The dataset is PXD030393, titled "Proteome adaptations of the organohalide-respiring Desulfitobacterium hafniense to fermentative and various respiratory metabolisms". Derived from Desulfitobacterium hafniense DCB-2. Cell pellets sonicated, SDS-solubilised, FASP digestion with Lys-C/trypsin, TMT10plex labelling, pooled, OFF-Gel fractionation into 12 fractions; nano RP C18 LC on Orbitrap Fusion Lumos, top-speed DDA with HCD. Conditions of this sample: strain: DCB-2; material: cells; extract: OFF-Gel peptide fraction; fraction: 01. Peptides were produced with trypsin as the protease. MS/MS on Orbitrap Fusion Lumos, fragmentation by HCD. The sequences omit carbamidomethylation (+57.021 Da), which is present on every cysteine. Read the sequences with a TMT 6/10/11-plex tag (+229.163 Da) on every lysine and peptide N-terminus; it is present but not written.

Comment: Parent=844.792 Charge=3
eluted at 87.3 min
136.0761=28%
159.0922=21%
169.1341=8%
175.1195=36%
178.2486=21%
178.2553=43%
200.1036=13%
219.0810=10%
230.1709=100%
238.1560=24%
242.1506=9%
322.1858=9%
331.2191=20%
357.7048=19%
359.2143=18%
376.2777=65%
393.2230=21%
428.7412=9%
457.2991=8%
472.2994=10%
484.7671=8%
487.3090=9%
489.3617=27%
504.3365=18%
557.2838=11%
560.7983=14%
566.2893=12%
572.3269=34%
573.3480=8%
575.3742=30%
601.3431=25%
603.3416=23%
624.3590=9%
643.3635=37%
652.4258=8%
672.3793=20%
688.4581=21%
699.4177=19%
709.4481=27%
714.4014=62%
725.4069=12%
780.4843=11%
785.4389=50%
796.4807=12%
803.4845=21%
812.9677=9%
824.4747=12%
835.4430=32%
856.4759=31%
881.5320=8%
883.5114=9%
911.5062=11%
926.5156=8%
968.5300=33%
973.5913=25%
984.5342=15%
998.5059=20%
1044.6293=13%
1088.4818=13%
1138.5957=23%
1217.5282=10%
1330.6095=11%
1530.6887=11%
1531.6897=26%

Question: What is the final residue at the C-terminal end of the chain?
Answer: K = lysine.

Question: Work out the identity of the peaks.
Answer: {"y1": 376.2777, "y2": 504.3365, "y3": 575.3742, "y4": 688.4581, "y5": 803.4845, "y7": 973.5913, "y8": 1044.6293, "b3": 457.2991, "b4": 572.3269, "b5": 643.3635, "b6": 714.4014, "b7": 785.4389, "b8": 856.4759, "b9": 984.5342, "y2-NH3": 487.3090, "internal-AGL": 242.1506, "intact tag": 230.1709}

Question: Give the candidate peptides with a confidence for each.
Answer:
* GAVDAAAAQM(+15.99)ASAQAGLDIAQK (confidence 0.99)

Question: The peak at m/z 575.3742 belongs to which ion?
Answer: m/z 575.3742, ion y3, the last 3 residues (AQK), charge 1+.

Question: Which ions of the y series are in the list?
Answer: y1, y2, y3, y4, y5, y7 and y8.